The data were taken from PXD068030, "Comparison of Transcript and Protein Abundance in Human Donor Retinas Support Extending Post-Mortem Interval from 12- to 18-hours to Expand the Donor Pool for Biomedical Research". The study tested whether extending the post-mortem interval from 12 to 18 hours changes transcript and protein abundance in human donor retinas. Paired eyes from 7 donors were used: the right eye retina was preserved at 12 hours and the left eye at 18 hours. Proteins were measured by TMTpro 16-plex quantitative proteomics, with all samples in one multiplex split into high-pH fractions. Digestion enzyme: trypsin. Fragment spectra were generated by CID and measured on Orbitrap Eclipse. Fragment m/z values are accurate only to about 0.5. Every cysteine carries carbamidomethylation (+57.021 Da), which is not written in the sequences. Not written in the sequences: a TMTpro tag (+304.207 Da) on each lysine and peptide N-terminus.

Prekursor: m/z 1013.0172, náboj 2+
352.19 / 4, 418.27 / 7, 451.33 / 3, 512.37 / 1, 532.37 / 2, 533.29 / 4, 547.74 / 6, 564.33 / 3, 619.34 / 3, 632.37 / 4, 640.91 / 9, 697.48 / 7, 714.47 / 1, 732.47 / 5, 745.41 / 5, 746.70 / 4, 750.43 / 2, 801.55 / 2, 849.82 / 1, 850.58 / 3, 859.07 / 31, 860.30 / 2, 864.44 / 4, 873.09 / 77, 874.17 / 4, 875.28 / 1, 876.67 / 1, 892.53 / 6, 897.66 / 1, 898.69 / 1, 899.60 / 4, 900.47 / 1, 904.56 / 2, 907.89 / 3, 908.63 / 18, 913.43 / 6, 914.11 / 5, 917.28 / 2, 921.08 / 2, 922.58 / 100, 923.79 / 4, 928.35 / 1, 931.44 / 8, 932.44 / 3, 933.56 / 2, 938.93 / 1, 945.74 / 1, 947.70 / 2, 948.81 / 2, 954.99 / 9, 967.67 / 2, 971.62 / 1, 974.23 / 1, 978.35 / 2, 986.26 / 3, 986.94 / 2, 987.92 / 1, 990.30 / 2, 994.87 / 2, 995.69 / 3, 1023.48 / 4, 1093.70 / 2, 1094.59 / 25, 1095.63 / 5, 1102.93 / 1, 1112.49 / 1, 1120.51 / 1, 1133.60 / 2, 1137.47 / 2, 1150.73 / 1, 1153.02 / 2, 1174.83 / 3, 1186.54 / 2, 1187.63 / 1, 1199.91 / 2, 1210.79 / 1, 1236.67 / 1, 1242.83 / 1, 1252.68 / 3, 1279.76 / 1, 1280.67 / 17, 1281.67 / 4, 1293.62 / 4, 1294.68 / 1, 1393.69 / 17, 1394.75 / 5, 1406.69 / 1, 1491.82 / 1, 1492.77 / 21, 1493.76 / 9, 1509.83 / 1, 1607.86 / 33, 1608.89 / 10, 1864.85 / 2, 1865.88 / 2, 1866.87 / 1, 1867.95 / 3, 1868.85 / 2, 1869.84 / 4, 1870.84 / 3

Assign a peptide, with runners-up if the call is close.
LNSLCMAWLVDHVY
Estimated confidence: 99%
Also possible: none found

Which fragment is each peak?
922.58	b(13)^2
873.09	b(12)^2
1607.86	y(13) or b(11)
1094.59	b(7)
1492.77	b(10)
1393.69	b(9)
1280.67	b(8)
1493.76	y(12)
931.44	y(7)
913.43	y(7)-H2O
892.53	b(5)
732.47	b(4)
745.41	y(6)
1394.75	b(9) 13C
1095.63	b(7) 13C
533.29	y(4)
632.37	y(5)
1023.48	b(6)
1281.67	b(8) 13C
1293.62	y(10)
932.44	y(7) 13C
995.69	a(6)
619.34	b(3)
1252.68	a(8)
532.37	b(2)
1133.60	y(9)
1294.68	y(10) 13C